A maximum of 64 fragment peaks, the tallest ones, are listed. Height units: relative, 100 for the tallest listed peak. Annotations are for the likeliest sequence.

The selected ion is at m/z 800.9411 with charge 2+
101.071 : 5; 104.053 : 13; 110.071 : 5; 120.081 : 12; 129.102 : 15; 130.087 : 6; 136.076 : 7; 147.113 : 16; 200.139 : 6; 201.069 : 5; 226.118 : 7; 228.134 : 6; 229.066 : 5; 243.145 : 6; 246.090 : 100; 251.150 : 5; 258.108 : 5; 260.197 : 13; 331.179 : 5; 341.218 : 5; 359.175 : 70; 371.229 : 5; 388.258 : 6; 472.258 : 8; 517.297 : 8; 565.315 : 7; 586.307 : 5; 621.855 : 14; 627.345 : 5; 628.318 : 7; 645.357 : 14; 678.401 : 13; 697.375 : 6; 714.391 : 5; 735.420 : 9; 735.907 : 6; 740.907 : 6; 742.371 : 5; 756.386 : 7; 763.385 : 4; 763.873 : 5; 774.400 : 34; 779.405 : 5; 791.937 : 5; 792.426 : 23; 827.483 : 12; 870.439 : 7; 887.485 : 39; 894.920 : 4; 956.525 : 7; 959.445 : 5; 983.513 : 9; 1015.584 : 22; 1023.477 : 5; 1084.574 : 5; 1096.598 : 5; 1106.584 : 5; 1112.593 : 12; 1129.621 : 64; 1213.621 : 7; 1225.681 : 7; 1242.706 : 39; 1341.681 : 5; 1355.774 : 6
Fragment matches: {"imm Q": 101.071, "imm M": 104.053, "y1-H2O": 129.102, "y1-NH3": 130.087, "y1": 147.113, "int NI-CO": 200.139, "int NI": 228.134, "b2-NH3": 229.066, "int NK": 243.145, "b2": 246.090, "int EQ": 258.108, "y2": 260.197, "a3": 331.179, "int NII": 341.218, "b3": 359.175, "y3-NH3": 371.229, "y3": 388.258, "b4": 472.258, "y4": 517.297, "y9^2": 565.315, "b5": 586.307, "y10^2": 621.855, "y5-H2O": 627.345, "y5": 645.357, "y11^2": 678.401, "b6-NH3": 697.375, "b6": 714.391, "y12^2": 735.420, "y6-H2O": 756.386, "y6": 774.400, "p-H2O^2": 791.937, "p-NH3^2": 792.426, "b7": 827.483, "y7": 887.485, "b8": 956.525, "y8": 1015.584, "b9": 1084.574, "y9-NH3": 1112.593, "y9": 1129.621, "b10": 1213.621, "y10-NH3": 1225.681, "y10": 1242.706, "b11": 1341.681}
Best hit: MNIINKIEQEQLK
Estimated probability: 99%
Modifications: none; Precursor error: +1.4 ppm; Share of listed intensity explained: 84%; Cleavages seen: 12 of 12; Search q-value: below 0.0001; Source protein: Large ribosomal subunit protein bL19 (rplS, B2UM93); Residues: 1-13; Order taken from the database: none

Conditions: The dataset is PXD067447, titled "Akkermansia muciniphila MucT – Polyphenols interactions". The sample is from Akkermansia muciniphila ATCC BAA-835. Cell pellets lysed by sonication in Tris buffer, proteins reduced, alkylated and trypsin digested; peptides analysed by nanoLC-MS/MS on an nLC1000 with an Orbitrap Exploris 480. Experimental condition: strain: MucT (ATCC BAA-835); material: cells; medium: basal medium; treatment: vehicle control; time: 21 h. For digestion, trypsin was used. Instrument = Orbitrap Exploris 480; fragmentation = HCD.